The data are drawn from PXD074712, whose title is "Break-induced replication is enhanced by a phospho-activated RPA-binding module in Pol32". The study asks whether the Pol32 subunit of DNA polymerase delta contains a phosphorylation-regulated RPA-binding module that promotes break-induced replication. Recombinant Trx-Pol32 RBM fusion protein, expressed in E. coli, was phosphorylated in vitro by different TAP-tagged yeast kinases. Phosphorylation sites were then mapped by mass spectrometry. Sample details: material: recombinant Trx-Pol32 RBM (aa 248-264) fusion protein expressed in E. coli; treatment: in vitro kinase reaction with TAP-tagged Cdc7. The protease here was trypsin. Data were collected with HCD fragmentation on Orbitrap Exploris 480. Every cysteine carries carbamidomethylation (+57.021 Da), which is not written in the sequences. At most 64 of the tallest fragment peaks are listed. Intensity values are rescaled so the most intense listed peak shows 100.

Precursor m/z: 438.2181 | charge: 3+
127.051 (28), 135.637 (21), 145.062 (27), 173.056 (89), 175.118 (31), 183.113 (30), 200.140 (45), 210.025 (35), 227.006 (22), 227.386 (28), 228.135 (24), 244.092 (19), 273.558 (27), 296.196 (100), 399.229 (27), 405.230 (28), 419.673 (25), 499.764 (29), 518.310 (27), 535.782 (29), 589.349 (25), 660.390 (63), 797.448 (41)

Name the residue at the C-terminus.
Arginine, written R.

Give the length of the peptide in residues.
Residue count: 13.

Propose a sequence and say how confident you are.
DGAANSHAAIMVR, confident

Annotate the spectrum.
a2: 145.062
b2: 173.056
y1: 175.118
b3: 244.092
y7^2: 399.229
y3: 405.230
y9^2: 499.764
y4: 518.310
y5: 589.349
y6: 660.390
y7: 797.448

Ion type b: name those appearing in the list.
b2 and b3.

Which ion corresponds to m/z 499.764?
At m/z 499.764 the ion is y9^2, which denotes the last 9 residues (NSHAAIMVR), charge 2+.

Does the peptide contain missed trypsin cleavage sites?
No missed cleavages.